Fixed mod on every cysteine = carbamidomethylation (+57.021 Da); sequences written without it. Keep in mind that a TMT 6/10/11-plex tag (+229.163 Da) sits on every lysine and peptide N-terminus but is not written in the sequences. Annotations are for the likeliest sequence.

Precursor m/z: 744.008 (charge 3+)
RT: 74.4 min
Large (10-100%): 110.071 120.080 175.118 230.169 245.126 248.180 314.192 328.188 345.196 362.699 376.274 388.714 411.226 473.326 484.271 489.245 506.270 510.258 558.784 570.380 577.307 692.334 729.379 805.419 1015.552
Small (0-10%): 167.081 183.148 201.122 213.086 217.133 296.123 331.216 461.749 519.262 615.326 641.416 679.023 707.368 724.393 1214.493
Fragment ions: y1 (175.12), y4 (506.27), y5 (577.31), y6 (692.33), y7 (805.42), y9 (1015.55), b1 (345.20), b4++ (328.19), y2-NH3 (245.13), y4-NH3 (489.25), b2-NH3 (484.27), b5-H3PO4 (724.39), b5-H3PO4++ (362.70), b6-H3PO4++ (411.23), imm F (120.08), whole tag (230.17)
Ranked matches:
1. DRPGS[+79.9663]PES[+79.9663]PLLDAPFSR (very high, 99%)
Calculated monoisotopic mass: 2229.0071 Da; Matched intensity: 56%; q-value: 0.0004; From protein: Protein Shroom3 (SHROOM3, Q8TF72); Position in protein: 906-922; Organism: Homo sapiens; Observed mass: 2229.002 Da; Residues whose order the peaks leave open: R2-G4, S5-S8, P9-L10, P14-S16

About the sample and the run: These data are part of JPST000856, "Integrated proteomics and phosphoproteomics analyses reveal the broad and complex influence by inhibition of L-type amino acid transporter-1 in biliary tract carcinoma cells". Biological source: Homo sapiens. Experimental condition: strain: KKU-213; material: biliary tract cancer cells; extract: IMAC phosphopeptide enrichment. Proteolysis: trypsin. Instrument used: Q Exactive.